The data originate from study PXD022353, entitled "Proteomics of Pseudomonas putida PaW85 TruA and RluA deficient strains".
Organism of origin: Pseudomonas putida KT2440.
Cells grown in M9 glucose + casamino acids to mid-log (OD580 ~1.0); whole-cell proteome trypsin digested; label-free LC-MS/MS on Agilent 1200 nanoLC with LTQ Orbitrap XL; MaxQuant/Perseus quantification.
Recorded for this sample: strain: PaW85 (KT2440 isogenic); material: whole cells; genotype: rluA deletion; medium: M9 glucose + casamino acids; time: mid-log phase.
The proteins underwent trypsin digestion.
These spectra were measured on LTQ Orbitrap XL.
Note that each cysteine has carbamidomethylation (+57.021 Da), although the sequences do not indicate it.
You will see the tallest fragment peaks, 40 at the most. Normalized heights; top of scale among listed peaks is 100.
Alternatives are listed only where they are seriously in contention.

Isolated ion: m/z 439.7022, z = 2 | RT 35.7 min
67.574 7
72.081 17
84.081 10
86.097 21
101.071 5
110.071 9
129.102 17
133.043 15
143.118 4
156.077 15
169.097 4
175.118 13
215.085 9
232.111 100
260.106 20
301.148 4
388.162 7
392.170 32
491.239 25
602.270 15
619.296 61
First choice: CVQVGCR
Confidence: 99%
Modified residues: only the fixed ones; Formula: C33H59N13O11S2; Mass error: +0.0 ppm; Share of listed intensity explained: 75%; Bond coverage: 4 of 6; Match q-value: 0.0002; From protein: tRNA modification GTPase MnmE (mnmE, P0A175); Location: 98-104; Precursor neutral mass: 877.390 Da; Order not fixed by the main ion series: C1-V2, G5-C6
Annotation:
232.111: a2
619.296: y5
392.170: y3
491.239: y4
260.106: b2
72.081: imm. V
133.043: a1
602.270: y5-17
175.118: y1
388.162: b3
101.071: imm. Q